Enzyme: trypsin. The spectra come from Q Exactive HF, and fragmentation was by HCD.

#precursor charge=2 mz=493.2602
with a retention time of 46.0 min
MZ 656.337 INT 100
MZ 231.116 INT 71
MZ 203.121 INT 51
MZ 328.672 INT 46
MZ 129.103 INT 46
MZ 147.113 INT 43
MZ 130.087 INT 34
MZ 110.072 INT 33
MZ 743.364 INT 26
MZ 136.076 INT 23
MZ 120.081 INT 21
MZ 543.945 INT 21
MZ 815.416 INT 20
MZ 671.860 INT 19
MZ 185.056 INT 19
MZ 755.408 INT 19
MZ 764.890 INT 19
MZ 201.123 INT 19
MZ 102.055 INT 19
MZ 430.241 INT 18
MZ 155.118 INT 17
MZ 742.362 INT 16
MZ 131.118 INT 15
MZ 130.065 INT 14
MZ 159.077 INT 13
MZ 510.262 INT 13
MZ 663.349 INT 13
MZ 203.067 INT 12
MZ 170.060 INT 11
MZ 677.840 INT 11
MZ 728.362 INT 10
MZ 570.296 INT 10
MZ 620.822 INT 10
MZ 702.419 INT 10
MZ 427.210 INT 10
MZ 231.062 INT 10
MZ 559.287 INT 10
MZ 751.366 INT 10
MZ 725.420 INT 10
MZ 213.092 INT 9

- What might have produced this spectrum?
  {"VMVPEAPRS": "99%"}

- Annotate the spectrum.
  430.241  y4
559.287  y5
656.337  y6
328.672  y6^2+
755.408  y7
231.116  b2
203.121  a2
102.055  imm. E

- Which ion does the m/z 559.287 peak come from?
  The peak at m/z 559.287 belongs to y5, i.e. the last 5 residues (EAPRS), charge 1+.

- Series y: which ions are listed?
  y4, y5, y6 and y7.